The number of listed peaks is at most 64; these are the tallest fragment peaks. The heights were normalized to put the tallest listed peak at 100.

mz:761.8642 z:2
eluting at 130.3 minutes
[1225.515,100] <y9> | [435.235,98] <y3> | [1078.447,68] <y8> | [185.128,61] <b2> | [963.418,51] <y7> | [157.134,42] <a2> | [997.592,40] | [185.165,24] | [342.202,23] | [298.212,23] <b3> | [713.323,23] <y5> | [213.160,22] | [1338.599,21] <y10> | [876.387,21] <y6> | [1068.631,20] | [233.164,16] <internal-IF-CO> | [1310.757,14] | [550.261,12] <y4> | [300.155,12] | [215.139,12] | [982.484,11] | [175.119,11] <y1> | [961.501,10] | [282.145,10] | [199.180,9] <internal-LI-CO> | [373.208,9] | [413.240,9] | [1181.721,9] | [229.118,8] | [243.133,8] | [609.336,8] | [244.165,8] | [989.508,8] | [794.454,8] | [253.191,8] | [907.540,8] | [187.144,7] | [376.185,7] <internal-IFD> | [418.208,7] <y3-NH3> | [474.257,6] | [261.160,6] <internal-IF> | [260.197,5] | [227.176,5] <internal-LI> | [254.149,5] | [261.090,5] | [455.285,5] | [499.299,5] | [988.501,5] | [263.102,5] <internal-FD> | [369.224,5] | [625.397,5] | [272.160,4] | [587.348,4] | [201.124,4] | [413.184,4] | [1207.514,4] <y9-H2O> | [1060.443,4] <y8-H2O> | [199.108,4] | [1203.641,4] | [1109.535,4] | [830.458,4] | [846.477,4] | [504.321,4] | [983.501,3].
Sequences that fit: {"ALIFDSYYDPYR": 0.99}
Modified residues: none | Theoretical neutral mass: 1521.7140 Da | Error: -0.1 ppm | Explained intensity: 61% | Bonds covered: 9 of 11 | Protein: Elongation factor 4 (lepA, O67618) | Location: 195-206 | Measured neutral mass: 1521.714 Da | Order taken from the database: A1-L2, P10-Y11
Likely also present: LVEIAPSLILTPEK (2+, m/z 761.96): b2 213.16, b3 342.20, y3 373.21, b4 455.29, y4 474.26, y9 997.59, y10 1068.63, y11 1181.72, y12 1310.76

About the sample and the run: The sample was obtained from Aquifex aeolicus. The sample: strain: VF5; material: cells; medium: SME mineral medium with thiosulfate under H2/CO2; time: late exponential phase; extract: total protein extract (5% SDS), S-Trap digestion. Digestion: trypsin. Mass spectrometer Q Exactive, fragmentation HCD.